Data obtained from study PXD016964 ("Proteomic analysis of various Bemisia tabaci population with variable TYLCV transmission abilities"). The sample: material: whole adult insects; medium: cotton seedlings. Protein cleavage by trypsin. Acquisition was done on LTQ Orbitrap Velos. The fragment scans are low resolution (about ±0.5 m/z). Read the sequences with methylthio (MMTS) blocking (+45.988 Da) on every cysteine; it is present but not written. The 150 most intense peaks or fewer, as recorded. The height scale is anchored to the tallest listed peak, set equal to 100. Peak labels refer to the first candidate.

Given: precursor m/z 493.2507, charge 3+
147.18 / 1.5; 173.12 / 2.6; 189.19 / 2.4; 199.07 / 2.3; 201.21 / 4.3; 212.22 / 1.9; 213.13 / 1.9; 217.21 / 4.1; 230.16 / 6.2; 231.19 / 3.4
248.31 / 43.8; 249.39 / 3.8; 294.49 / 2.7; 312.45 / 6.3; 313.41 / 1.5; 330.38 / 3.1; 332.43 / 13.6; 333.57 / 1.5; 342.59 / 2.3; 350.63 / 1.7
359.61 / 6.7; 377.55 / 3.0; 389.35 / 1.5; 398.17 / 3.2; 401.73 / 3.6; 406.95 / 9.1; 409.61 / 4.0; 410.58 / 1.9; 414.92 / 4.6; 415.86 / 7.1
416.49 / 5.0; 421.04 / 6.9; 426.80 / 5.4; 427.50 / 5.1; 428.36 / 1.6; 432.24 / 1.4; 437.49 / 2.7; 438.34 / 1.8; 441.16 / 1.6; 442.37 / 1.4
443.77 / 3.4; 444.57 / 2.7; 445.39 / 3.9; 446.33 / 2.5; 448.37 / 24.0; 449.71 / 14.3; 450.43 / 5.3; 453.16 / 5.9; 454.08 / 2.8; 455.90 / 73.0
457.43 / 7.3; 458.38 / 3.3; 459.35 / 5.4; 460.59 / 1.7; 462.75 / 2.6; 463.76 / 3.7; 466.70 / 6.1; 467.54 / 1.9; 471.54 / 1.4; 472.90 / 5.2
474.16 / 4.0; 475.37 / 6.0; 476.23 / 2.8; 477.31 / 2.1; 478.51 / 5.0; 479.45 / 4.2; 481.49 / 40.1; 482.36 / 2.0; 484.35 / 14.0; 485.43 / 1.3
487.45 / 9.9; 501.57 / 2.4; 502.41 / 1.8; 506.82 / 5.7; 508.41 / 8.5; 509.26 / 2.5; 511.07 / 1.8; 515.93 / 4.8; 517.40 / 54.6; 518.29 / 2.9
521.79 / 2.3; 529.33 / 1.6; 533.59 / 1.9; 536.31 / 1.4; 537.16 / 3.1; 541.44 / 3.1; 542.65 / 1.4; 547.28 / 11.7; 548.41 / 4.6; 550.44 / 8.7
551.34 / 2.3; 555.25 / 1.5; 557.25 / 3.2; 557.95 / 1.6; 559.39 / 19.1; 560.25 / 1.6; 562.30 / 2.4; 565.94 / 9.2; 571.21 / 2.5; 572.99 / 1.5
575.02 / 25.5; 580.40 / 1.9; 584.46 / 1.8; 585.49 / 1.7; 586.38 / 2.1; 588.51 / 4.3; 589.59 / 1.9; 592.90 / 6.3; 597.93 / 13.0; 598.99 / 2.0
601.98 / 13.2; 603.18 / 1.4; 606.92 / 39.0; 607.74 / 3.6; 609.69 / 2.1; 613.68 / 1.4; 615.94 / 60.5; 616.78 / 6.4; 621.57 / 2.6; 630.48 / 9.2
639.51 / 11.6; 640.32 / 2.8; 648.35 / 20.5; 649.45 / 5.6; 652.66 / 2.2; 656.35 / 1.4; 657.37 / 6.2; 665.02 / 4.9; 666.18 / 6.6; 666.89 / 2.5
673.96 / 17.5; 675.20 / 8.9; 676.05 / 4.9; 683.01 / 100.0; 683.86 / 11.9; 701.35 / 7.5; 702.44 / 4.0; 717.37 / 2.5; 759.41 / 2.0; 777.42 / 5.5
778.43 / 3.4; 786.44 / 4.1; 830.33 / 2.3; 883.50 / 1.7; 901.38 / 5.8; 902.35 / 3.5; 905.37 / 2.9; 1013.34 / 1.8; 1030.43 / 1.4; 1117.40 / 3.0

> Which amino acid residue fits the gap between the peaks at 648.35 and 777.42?
The spacing comes out at 129.07. That corresponds to glutamate (E), residue mass 129.04.

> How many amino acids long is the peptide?
Number of residues: 13.

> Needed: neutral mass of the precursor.
(m/z − 1.00728) × 3 = 1476.730 Da.

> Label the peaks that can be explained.
248.31 (y2), 448.37 (y4), 547.28 (y5), 648.35 (y6), 777.42 (y7), 517.40 (y9++), 575.02 (y10++), 639.51 (y11++), 683.01 (y12++), 455.90 (y12+++), 201.21 (b2), 701.35 (b6), 615.94 (b11++), 508.41 (y9-H2O++), 565.94 (y10-H2O++), 673.96 (y12-H2O++), 406.95 (b7-H2O++), 606.92 (b11-H2O++), 173.12 (a2), 630.48 (y11-H2O++ or y6-H2O), 487.45 (parent-H2O+++), 548.41 (y5 isotope), 649.45 (y6 isotope), 702.44 (b6 isotope), 778.43 (y7 isotope)

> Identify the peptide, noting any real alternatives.
- [Acetyl]-ASEDKKETVAETK (99%)